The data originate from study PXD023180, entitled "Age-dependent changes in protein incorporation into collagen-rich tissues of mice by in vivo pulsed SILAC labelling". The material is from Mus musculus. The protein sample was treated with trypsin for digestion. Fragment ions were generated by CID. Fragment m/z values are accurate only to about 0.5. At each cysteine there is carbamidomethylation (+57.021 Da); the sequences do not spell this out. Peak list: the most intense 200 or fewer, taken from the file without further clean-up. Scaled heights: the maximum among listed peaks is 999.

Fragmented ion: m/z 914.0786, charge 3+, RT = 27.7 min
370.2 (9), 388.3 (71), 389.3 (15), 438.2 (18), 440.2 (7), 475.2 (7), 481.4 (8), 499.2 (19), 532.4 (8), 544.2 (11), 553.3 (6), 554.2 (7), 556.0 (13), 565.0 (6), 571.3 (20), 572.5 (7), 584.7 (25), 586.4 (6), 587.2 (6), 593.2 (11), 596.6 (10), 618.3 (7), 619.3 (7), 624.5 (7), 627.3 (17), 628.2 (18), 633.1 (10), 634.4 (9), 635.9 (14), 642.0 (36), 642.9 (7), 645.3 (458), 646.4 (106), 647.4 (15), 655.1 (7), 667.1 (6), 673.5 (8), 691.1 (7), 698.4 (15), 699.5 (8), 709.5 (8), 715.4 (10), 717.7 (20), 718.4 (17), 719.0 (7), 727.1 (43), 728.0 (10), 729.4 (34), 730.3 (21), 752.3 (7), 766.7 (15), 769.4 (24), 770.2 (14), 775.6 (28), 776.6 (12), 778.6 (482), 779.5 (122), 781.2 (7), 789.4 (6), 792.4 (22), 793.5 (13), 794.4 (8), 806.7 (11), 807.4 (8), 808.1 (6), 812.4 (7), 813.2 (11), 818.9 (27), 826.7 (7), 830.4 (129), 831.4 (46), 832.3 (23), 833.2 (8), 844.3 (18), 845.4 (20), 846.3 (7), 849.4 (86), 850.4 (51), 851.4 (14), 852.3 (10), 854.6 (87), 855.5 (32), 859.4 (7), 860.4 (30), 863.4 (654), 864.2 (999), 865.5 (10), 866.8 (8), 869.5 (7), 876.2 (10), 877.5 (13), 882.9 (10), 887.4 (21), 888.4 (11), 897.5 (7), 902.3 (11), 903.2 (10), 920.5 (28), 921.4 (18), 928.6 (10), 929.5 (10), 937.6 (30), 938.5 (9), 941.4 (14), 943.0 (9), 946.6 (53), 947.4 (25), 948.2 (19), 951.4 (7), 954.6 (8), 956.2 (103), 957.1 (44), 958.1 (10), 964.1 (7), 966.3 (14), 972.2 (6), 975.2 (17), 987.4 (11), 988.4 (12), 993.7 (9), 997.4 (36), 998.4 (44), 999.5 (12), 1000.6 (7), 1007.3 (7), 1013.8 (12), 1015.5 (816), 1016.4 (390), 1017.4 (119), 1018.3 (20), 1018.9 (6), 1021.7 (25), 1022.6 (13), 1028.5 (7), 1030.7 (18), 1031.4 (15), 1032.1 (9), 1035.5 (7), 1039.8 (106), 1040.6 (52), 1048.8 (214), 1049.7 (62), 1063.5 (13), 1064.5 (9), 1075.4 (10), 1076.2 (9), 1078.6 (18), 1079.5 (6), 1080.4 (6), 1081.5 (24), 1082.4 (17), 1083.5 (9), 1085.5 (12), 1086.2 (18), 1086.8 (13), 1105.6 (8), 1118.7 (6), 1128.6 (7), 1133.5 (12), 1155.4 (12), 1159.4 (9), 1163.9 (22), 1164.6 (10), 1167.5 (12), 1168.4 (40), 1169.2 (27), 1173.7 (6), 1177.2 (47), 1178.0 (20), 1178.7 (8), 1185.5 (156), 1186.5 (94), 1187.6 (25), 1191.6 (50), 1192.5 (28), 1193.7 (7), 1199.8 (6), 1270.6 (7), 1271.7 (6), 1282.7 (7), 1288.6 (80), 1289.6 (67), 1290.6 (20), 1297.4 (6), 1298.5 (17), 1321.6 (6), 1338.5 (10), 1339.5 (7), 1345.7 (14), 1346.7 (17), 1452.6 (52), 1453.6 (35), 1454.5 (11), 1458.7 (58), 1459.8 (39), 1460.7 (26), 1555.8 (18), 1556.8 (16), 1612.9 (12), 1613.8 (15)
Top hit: GNDGARGSDGQP(ox)GPP(ox)GPP(ox)GTAGFP(ox)GSP(ox)GAK
ID confidence: likely
Annotated peaks:
  388.3 y4
  389.3 y4+i
  571.3 b6
  572.5 b6+i
  645.3 y7
  646.4 y7+i
  727.1 b16²⁺
  769.4 y17-H2O²⁺
  778.6 y17²⁺
  792.4 y8
  793.5 y8+i
  830.4 b9
  849.4 y9
  850.4 y9+i
  854.6 y19-H2O²⁺
  860.4 b19²⁺
  863.4 y19²⁺
  887.4 b10
  888.4 b10+i
  920.5 y10
  921.4 y10+i
  946.6 b21²⁺
  956.2 y21²⁺
  997.4 b11-H2O
  998.4 b11-NH3
  999.5 b11-NH3+i
  1015.5 b11
  1016.4 b11+i
  1021.7 y11
  1022.6 y11+i
  1039.8 b23-H2O²⁺ or b23-NH3²⁺
  1048.8 b23²⁺ or y23-NH3²⁺
  1177.2 b26²⁺
  1185.5 b13
  1186.5 b13+i
  1191.6 y13
  1192.5 y13+i
  1288.6 y14
  1289.6 y14+i
  1452.6 b16
  1453.6 b16+i
  1458.7 y16
  1459.8 y16+i